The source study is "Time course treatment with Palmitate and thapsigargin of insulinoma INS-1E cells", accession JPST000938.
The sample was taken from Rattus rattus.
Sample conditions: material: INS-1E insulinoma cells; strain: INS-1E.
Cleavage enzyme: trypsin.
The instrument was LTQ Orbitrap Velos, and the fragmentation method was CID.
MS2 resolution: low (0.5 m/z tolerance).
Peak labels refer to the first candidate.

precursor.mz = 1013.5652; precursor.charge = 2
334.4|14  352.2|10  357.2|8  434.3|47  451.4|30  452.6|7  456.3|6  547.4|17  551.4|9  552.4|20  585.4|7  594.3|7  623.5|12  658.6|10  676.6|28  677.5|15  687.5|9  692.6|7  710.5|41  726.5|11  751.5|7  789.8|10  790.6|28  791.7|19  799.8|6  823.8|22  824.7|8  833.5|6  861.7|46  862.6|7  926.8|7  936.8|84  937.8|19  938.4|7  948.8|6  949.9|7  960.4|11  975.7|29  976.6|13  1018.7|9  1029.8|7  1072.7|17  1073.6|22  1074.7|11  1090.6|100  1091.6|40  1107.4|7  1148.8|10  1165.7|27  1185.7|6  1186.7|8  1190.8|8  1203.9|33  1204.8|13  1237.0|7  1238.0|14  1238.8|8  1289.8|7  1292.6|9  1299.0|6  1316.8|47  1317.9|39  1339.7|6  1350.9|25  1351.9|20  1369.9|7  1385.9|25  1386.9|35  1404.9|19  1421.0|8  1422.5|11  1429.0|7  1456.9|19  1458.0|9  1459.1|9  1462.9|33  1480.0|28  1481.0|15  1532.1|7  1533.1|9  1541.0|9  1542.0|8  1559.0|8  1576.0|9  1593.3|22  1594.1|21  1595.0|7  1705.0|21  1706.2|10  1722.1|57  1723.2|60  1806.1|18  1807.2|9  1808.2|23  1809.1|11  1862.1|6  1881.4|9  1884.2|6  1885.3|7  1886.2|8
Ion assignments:
451.4	y(1) +K(itraq8)
552.4	y(2) +T
623.5	y(3) +A
710.5	y(4) +S
823.8	y(5) +L
936.8	y(6) +L
1165.7	y(8) +ND
1237.0	y(9) +A
1350.9	y(10) +N
1480.0	y(11) +E
434.3	b(1) +(itraq8)-E
547.4	b(2) +L
676.6	b(3) +E
790.6	b(4) +N
861.7	b(5) +A
975.7	b(6) +N
1090.6	b(7) +D
1203.9	b(8) +L
1316.8	b(9) +L
1576.0	b(12) +SAT
692.6	y(4)-H2O
1148.8	y(8)-NH3
1462.9	y(11)-NH3
658.6	b(3)-H2O
1072.7	b(7)-H2O
1073.6	b(7)-NH3
1185.7	b(8)-H2O
1186.7	b(8)-NH3
1299.0	b(9)-H2O
1385.9	b(10)-H2O
1386.9	b(10)-NH3
1456.9	b(11)-H2O
1559.0	b(12)-NH3
833.5	a(5)
452.6	y(1) isotope
677.5	b(3) isotope
824.7	y(5) isotope
862.6	b(5) isotope
937.8	y(6) isotope
976.6	b(6) isotope
1074.7	b(7)-NH3 isotope
1091.6	b(7) isotope
1204.8	b(8) isotope
1317.9	b(9) isotope
1351.9	y(10) isotope
1458.0	b(11)-H2O isotope
1481.0	y(11) isotope
Assignment: (itraq8)-ELENANDLLSATK(itraq8), probability 0.99
Elemental formula: C73[13C]14H148N22[15N]2O30
Calculated mass: 2025.1204 Da
Precursor mass error: -2.2 ppm
Explained intensity: 64%
Bond coverage: 12 of 12
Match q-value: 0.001
From protein: Nucleoprotein TPR (Tpr, F1MA98)
Location: 352-364
Residues whose order the peaks leave open: none